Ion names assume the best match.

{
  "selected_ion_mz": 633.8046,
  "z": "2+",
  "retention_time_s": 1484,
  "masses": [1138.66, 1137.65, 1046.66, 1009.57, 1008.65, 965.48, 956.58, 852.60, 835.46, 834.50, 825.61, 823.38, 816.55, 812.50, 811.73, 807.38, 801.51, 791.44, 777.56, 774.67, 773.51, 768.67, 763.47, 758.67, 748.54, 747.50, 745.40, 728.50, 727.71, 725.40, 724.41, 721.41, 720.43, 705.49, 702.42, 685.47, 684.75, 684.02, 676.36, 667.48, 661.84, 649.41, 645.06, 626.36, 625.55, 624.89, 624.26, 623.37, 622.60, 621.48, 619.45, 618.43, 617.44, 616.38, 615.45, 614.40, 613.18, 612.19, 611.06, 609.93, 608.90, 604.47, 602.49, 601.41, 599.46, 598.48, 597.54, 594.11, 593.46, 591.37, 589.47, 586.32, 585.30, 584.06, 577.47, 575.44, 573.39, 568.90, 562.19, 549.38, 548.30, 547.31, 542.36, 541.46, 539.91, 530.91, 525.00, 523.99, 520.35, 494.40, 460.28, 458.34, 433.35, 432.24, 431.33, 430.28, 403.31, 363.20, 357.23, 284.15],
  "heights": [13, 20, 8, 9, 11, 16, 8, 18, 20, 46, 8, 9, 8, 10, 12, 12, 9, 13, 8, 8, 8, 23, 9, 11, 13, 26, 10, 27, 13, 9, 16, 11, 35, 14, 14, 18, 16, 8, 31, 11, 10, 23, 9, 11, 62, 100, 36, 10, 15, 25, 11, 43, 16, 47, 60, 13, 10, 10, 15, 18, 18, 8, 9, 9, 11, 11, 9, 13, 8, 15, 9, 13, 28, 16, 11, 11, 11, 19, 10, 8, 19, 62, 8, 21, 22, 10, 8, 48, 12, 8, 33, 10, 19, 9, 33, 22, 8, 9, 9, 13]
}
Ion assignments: 363.20 -> y3, 460.28 -> y4, 547.31 -> y5, 676.36 -> y6, 747.50 -> y7, 834.50 -> y8, 965.48 -> y9, 433.35 -> b4, 520.35 -> b5, 591.37 -> b6, 720.43 -> b7, 807.38 -> b8, 284.15 -> b3-H2O, 624.89 -> precursor-H2O++, 548.30 -> y5 13C, 721.41 -> b7 13C, 748.54 -> y7 13C, 835.46 -> y8 13C
Ranked matches: {"TSLMSAESPTSR": "99%"}
Chemical formula: C50H87N15O21S; Error: +2.0 ppm; Explained intensity: 28%; Cleavages seen: 7 of 11; Protein: Presenilin-2 (Psen2, O88777); Location: 18-29; Residues the ladder does not order: T1-L3, T10-R12

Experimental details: The analysed material came from Rattus norvegicus. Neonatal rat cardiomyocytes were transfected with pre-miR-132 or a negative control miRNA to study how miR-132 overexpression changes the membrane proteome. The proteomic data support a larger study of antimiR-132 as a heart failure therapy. The sample: material: neonatal rat cardiomyocytes, membrane protein fraction. Protein cleavage by trypsin. Mass spectrometer used: Orbitrap Fusion Lumos. MS2 resolution: low (0.5 m/z tolerance).